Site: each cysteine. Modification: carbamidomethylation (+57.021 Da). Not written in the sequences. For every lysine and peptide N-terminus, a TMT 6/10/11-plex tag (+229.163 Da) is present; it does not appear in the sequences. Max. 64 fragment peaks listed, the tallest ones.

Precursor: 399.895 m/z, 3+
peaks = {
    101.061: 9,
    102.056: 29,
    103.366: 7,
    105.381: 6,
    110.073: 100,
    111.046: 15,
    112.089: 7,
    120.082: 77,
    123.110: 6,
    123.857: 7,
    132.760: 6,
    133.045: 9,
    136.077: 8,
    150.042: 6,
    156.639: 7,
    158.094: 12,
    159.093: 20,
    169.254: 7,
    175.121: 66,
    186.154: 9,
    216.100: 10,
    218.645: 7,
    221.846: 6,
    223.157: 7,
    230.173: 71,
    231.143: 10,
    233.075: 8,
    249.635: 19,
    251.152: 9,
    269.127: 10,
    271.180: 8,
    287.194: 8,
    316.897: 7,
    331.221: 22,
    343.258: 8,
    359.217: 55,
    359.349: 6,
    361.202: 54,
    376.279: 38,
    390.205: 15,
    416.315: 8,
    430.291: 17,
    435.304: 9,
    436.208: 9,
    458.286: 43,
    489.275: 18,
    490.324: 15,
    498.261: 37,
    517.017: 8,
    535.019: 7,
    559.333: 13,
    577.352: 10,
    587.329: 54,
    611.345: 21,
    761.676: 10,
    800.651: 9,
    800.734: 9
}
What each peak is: 102.056 -> imm. E, 110.073 -> imm. H, 112.089 -> imm. R-NH3, 158.094 -> y1-NH3, 159.093 -> imm. W, 175.121 -> y1, 223.157 -> internal LH-CO, 230.173 -> tag ion, 249.635 -> y3++, 251.152 -> internal LH, 331.221 -> a1, 359.217 -> b1, 361.202 -> y2, 430.291 -> a2, 458.286 -> b2, 498.261 -> y3, 559.333 -> a3, 587.329 -> b3, 611.345 -> y4
ID: EVELHWR
Confidence: 99%
Theoretical neutral mass: 1196.6505 Da; Bond coverage: 6 of 6; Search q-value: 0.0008; Protein: MAP kinase-activated protein kinase 2 (Mapkapk2, P49138); Location: 90-96; Neutral mass: 1196.663 Da

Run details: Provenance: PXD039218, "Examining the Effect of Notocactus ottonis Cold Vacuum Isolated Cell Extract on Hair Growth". The sample: organism: Mus musculus; material: skin; treatment: vehicle (propylene glycol, ethanol, water); time: 1 week; fraction: 4. Proteolysis was carried out with trypsin. Fragment spectra were generated by HCD and measured on Q Exactive.